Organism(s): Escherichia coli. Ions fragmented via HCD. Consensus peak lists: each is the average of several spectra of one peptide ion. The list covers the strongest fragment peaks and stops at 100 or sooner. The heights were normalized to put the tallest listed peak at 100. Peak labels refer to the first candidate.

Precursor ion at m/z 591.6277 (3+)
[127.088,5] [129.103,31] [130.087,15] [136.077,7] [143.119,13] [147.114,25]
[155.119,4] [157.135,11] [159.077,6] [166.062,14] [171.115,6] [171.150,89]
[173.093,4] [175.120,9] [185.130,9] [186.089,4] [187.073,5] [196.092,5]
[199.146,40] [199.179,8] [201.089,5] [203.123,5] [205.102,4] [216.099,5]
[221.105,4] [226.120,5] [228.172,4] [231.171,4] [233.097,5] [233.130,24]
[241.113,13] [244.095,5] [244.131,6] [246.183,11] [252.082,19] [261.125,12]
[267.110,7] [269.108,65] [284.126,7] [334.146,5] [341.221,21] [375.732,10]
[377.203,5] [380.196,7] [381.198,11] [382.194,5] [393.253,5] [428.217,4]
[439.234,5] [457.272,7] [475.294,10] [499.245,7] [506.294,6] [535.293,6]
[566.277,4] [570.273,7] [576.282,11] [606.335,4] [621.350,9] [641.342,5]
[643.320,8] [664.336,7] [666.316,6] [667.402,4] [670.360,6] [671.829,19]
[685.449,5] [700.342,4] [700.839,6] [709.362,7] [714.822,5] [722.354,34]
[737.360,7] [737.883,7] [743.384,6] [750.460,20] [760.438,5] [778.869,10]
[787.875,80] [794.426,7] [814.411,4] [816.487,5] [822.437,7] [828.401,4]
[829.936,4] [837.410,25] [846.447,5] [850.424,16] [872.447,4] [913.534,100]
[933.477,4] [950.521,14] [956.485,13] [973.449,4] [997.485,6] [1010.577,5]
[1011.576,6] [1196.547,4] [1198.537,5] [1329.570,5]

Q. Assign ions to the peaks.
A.
a2	171.150
y14++	787.875
b2	199.146
y13++	722.354
y1-H2O	129.103
y1	147.114
y15++	837.410
y12++	671.829
y1-NH3	130.087
y2	246.183
y14-H2O++	778.869
y5	621.350
y11++	643.320
y3	393.253
y2-H2O	228.172
y8	973.449
y15-H2O++	828.401

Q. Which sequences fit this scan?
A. {"VVMTGPSKDNTPMFVK, carrying a sodium ion in place of a proton (+21.982 Da) at an undetermined site": "99%"}

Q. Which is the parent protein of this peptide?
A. Glyceraldehyde-3-phosphate dehydrogenase A (gapA, P0A9B2), residues 117 to 132.

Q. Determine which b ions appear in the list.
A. b2.